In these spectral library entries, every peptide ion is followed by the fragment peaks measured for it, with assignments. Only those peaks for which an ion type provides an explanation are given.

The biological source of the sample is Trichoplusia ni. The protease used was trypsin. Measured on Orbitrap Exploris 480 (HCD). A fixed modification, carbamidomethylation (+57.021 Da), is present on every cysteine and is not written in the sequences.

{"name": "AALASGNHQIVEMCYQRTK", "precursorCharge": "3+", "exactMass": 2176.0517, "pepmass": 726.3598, "mz": [129.102,130.086,143.082,147.113,256.165,796.887,855.416,917.424,925.937,952.949,961.454,986.453,1017.996,1115.501,1214.562,1327.657,1455.707], "abundance": [27,30,41,37,91,30,45,31,72,32,100,26,35,55,59,36,25], "annotation": ["y1-H2O","y1-NH3","b2","y1","b3","y12++","y6","y15-NH3++","y15++","y16-NH3++","y16++","y7","y17++","y8","y9","y10","y11"]}
Assignment confidence: very high, 99%

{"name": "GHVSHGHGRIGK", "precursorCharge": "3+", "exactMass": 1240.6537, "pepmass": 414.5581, "mz": [129.102,147.113,167.093,195.087,225.098,259.626,276.145,294.156,324.167,334.203,362.714,381.188,395.551,408.886,431.243,474.759,513.313,515.288,524.294,530.340,667.401,724.421], "abundance": [10,5,52,100,14,8,5,13,5,21,15,7,24,5,30,30,5,9,43,36,19,41], "annotation": ["y1-H2O","y1","a2","b2","SH internal","b5++","b3-H2O","b3","HVS internal","y6++","y7++","b4","y11+++","p-NH3+++","y8++","y9++","y5-NH3","y10-H2O++","y10++","y5","y6","y7"]}
Assignment confidence: very high, 99%